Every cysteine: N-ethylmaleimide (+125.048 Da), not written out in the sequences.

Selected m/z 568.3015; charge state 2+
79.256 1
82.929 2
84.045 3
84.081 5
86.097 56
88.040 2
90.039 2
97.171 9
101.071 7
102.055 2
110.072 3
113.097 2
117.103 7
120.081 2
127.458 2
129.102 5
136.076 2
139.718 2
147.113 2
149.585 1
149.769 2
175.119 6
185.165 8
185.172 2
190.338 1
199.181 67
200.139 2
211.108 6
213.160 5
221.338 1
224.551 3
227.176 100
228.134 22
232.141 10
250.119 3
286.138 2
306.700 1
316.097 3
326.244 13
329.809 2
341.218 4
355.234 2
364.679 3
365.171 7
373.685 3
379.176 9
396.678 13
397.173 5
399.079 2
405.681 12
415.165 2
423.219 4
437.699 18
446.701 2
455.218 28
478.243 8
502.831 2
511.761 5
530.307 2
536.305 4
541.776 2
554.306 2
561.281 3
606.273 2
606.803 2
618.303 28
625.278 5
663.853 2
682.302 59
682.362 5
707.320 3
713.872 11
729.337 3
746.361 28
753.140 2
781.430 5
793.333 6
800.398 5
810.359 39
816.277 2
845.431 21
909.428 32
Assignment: LLVQGM(ox)VM(ox)GR (0.99)
Mods: oxidation on M6 and oxidation on M8; Calculated mass: 1134.5889 Da; Bond coverage: 9 of 9; Organism: Drosophila melanogaster; Precursor neutral mass: 1134.588 Da
Explained peaks: {"84.05": "imm. Q-NH3", "86.10": "imm. L/I", "101.07": "imm. Q", "175.12": "y1", "185.17": "int(LV-CO)", "199.18": "a2", "200.14": "int(VQ-CO)", "213.16": "int(LV)", "227.18": "b2", "228.13": "int(VQ)", "232.14": "y2", "326.24": "b3", "341.22": "int(LVQ)", "373.69": "y7-CH4SO^2+", "379.18": "y3", "397.17": "y7-NH3^2+", "405.68": "y7^2+", "423.22": "y8-CH4SO^2+", "446.70": "y8-NH3^2+", "455.22": "y8^2+", "478.24": "y4", "511.76": "y9^2+", "536.31": "precursor-CH4SO^2+", "561.28": "y5-CH4SO", "618.30": "y6-CH4SO", "625.28": "y5", "682.30": "y6", "746.36": "y7-CH4SO", "793.33": "y7-NH3", "810.36": "y7", "845.43": "y8-CH4SO", "909.43": "y8"}

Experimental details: This one is from Drosophila melanogaster. The sample: strain: S2R+; material: cells; genotype: control knockdown (lacZ dsRNA). The digest was prepared with trypsin. Mass spectrometer Q Exactive Plus, fragmentation HCD.